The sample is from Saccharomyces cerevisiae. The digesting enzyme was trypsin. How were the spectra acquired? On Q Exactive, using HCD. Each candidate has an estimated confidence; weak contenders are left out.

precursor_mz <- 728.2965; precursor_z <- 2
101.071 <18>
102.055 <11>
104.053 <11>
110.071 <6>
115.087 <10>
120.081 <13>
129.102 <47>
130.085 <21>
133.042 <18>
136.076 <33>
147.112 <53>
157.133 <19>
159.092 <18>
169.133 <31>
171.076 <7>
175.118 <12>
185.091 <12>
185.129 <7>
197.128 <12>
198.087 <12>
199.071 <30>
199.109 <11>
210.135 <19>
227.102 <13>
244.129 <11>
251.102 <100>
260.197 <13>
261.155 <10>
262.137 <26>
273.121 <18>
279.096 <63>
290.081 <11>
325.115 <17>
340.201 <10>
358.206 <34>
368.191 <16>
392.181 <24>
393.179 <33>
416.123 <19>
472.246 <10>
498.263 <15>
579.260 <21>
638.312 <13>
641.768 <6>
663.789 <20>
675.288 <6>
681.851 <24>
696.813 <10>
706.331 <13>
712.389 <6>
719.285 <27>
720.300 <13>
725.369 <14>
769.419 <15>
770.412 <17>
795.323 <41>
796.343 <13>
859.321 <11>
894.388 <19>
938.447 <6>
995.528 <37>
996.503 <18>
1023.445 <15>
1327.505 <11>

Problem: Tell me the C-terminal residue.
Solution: Lysine [K].

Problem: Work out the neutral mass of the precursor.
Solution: The value is 1454.578 Da, the product of (m/z − 1.00728) and 2.

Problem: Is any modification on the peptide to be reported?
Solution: Yes, the peptide carries carbamidomethylation on C4.

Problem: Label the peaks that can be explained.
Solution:
mz,ion
147.112,y1 +K
262.137,y2 +D
393.179,y3 +M
579.260,y4 +W
795.323,y6 +SE
894.388,y7 +V
1023.445,y8 +E
1327.505,y11 +SGC[Carbamidomethyl]
273.121,b3 +QSG
129.102,y1-H2O
130.085,y1-NH3
244.129,y2-H2O
198.087,b2-H2O
199.071,b2-NH3
416.123,b4-NH3
859.321,b8-H2O
101.071,a1
719.285,parent-H2O 2+
102.055,imm. E
104.053,imm. M
133.042,imm. C(cam)
159.092,imm. W

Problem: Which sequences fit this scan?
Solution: QSGC[Carbamidomethyl]EVSEWMDK (high, 99%)

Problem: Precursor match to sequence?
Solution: Theory gives m/z 728.2976; the error is then -1.5 ppm.

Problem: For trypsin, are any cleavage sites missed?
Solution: Zero missed sites.